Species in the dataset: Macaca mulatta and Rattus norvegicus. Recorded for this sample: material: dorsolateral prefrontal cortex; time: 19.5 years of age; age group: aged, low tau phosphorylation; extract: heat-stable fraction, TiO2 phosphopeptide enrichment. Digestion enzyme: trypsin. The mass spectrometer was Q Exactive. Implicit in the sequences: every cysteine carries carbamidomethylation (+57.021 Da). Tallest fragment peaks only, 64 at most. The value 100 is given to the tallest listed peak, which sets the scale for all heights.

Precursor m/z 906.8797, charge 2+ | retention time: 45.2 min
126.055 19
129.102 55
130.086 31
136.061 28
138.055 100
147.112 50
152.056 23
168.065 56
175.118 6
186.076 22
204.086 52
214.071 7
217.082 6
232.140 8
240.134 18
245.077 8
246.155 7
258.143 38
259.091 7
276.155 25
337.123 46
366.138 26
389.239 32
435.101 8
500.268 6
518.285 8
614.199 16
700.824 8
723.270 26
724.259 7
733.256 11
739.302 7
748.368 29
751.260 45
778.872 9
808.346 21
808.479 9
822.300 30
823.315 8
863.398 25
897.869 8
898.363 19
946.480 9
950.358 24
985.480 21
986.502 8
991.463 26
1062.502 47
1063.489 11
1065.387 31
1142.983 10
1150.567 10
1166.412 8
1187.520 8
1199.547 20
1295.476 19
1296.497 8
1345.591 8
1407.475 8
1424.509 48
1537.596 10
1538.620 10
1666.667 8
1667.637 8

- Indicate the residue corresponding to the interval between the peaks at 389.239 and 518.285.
  The two peaks differ by 129.046; this matches glutamate (E), residue mass 129.043.

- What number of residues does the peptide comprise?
  It has 16 residues.

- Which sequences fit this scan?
  [-17.0265]-QGEDNSHAQDTEELEK
Confidence in the match: very high, 99%

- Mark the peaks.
  y1-H2O (129.102); y1-NH3 (130.086); y1 (147.112); internal DT (217.082); internal ED (245.077); y2-H2O (258.143); internal EE (259.091); y2 (276.155); y3 (389.239); y4-H2O (500.268); y4 (518.285); b6 (614.199); y12^2+ (700.824); a7 (723.270); b7-H2O (733.256); y6 (748.368); b7 (751.260); b8 (822.300); y7 (863.398); precursor-H2O^2+ (897.869); precursor-NH3^2+ (898.363); b9 (950.358); y8 (991.463); y9 (1062.502); b10 (1065.387); b11 (1166.412); y10 (1199.547); b12 (1295.476); b13-NH3 (1407.475); b13 (1424.509); b14 (1537.596); b15 (1666.667)

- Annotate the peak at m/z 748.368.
  The signal at m/z 748.368 corresponds to y6, namely the last 6 residues (TEELEK), charge 1+.

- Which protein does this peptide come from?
  Metadherin (MTDH, A0A1D5QDU1, Macaca mulatta), residues 482 to 497 (shared; other genes: 1).

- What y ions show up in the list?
  y1, y2, y3, y4, y6, y7, y8, y9, y10 and y12.

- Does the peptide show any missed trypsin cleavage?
  Count: 0.